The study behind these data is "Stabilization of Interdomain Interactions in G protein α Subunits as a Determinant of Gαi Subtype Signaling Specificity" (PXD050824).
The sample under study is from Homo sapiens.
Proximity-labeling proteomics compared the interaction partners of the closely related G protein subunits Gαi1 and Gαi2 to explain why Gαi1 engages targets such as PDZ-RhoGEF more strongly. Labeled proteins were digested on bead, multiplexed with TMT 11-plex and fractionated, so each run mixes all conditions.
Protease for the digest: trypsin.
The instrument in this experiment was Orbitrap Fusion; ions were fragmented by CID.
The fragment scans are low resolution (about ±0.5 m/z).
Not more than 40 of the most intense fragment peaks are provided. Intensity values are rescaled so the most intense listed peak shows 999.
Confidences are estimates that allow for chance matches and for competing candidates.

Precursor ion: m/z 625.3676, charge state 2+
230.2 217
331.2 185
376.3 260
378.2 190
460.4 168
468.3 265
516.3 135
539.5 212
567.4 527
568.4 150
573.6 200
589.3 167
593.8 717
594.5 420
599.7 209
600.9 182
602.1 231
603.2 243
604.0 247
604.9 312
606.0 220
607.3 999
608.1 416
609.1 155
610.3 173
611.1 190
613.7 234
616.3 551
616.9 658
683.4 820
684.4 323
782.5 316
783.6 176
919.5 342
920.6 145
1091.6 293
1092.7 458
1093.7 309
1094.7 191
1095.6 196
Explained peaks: y1 (376.3); y4 (683.4); y5 (782.5); y6 (919.5); y6²⁺ (460.4); b1 (331.2); b2 (468.3); b3 (567.4); a3 or y2 (539.5); precursor-H2O²⁺ (616.3); b3 iso1 (568.4); y4 iso1 (684.4); y5 iso1 (783.6); y6 iso1 (920.6)
Best candidate: (tmt)-THVGSYK(tmt) (0.95)
Modified residues: a TMT 6/10/11-plex tag on the N-terminus and a TMT 6/10/11-plex tag on K7 | Molecular formula: C51[13C]8H94N12[15N]2O15 | Theoretical neutral mass: 1248.7232 Da | Error: -2.1 ppm | Explained intensity: 36% | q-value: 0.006 | Protein match: G-rich sequence factor 1 (GRSF1, Q12849)